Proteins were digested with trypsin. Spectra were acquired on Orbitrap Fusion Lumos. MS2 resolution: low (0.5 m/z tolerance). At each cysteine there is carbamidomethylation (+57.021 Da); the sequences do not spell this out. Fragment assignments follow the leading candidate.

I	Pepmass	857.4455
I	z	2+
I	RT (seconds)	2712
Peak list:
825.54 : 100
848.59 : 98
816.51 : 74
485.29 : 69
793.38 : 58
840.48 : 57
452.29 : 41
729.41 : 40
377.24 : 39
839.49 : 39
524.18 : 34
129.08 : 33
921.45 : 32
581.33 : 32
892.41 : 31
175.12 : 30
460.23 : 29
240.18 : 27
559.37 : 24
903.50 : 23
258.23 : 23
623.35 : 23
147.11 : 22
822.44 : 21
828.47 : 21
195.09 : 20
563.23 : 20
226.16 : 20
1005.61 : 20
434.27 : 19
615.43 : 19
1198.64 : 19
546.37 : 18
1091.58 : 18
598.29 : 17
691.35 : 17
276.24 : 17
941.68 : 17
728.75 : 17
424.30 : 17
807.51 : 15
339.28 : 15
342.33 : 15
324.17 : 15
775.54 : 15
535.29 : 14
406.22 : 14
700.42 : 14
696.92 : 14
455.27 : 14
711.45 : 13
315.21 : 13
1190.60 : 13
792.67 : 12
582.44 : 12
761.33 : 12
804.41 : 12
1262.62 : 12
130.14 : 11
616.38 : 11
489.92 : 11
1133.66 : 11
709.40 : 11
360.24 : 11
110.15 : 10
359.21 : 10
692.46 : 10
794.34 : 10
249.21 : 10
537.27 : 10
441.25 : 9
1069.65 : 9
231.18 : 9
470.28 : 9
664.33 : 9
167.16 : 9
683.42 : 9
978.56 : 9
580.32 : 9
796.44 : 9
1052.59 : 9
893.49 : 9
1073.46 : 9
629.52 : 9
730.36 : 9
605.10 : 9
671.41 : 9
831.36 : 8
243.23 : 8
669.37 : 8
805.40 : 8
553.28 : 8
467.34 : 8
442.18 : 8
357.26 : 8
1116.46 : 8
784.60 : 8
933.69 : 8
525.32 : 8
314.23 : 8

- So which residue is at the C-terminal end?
  Lysine (K).

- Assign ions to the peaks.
  147.11  y_1
276.24  y_2
377.24  y_3
524.18  y_4
623.35  y_5
793.38  y_7
892.41  y_8
1005.61  y_9
1133.66  y_10
1262.62  y_11
700.42  y_12 2+
258.23  b_2
315.21  b_3
452.29  b_4
581.33  b_5
709.40  b_6
822.44  b_7
921.45  b_8
978.56  b_9
1091.58  b_10
1190.60  b_11
129.08  y_1-H2O
359.21  y_3-H2O
360.24  y_3-NH3
240.18  b_2-H2O
434.27  b_4-H2O
563.23  b_5-H2O
691.35  b_6-H2O
804.41  b_7-H2O
903.50  b_8-H2O
424.30  a_4
553.28  a_5
848.59  p-H2O 2+
110.15  H immonium
525.32  y_4 iso1
582.44  b_5 iso1
692.46  b_6-H2O iso1
794.34  y_7 iso1
893.49  y_8 iso1

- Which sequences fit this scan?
  EKGHEQLVGLVM(ox)TEK [confident, 99%]